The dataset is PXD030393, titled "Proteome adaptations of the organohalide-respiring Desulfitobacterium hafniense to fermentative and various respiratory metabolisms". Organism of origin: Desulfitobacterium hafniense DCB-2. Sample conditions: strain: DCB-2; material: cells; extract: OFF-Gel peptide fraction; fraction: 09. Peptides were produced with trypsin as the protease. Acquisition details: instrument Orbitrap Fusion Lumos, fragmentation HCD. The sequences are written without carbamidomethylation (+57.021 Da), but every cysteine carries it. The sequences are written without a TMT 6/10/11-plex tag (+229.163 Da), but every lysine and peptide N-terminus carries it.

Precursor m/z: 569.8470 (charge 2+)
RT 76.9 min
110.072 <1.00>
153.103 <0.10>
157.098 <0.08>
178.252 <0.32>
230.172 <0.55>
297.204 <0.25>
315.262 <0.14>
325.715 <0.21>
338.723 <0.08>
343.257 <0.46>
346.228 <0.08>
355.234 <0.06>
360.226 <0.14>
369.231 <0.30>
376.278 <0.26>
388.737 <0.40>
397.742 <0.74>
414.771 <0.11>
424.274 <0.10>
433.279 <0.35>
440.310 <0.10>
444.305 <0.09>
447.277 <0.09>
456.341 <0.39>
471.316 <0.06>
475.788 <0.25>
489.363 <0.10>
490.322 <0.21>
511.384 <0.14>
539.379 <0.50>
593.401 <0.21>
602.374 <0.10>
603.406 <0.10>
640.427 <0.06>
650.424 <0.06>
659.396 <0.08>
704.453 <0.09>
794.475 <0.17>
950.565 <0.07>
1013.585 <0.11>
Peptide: LLHGSGVGVA, 0.99
Mods: only the fixed ones; Calculated mass: 1137.6709 Da; Mass error: +7.5 ppm; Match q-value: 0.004; Protein: Deoxyribose-phosphate aldolase (deoC, B8FUK9); Precursor neutral mass: 1137.679 Da; Residues whose order the peaks leave open: V9-A10
Annotated peaks: 110.072 (immonium H), 157.098 (internal GV), 230.172 (intact tag), 315.262 (a1), 343.257 (b1), 360.226 (b5-18^2), 369.231 (b5^2), 388.737 (b6-18^2), 397.742 (b6^2), 447.277 (b7^2), 456.341 (b2), 475.788 (b8^2), 593.401 (b3), 650.424 (b4), 794.475 (b6), 950.565 (b8)